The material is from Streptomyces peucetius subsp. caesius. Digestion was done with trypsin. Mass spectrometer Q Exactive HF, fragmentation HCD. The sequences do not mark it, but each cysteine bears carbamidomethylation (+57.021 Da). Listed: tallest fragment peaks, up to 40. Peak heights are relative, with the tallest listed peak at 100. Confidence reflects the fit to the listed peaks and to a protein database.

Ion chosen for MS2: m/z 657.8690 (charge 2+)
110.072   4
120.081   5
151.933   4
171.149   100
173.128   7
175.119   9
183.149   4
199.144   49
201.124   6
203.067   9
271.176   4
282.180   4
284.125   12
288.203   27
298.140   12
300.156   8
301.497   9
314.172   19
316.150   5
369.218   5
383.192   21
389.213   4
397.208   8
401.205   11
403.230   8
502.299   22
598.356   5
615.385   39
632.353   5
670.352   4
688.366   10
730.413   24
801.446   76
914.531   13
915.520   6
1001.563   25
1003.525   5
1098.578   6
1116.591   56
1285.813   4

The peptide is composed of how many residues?
The peptide has 12 residues.

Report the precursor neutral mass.
Using (m/z − 1.00728) × 2, the mass is 1313.723 Da.

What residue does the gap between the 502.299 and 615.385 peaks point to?
The gap amounts to 113.086; the matching residue is leucine or isoleucine (L/I) at residue mass 113.084.

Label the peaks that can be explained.
288.203 = y2 +RI, 403.230 = y3 +D, 502.299 = y4 +V, 615.385 = y5 +L, 730.413 = y6 +D, 801.446 = y7 +A, 914.531 = y8 +I, 1001.563 = y9 +S, 1116.591 = y10 +D, 199.144 = b2 +VV, 314.172 = b3 +D, 401.205 = b4 +S, 271.176 = y2-NH3, 598.356 = y5-NH3, 1098.578 = y10-H2O, 383.192 = b4-H2O, 171.149 = a2, 173.128 = internal-SI-CO, 201.124 = internal-SI, 203.067 = internal-DS, 298.140 = internal-DSI-H2O, 300.156 = internal-IAD, 316.150 = internal-DSI

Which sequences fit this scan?
VVDSIADLVDRI
Chance of being right: 0.99
Lower-ranked matches: n/a

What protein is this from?
HAD-IIA family hydrolase (OGH68_12920, A0ABY6I5M6), residues 248 to 259.

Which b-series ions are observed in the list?
b2, b3 and b4.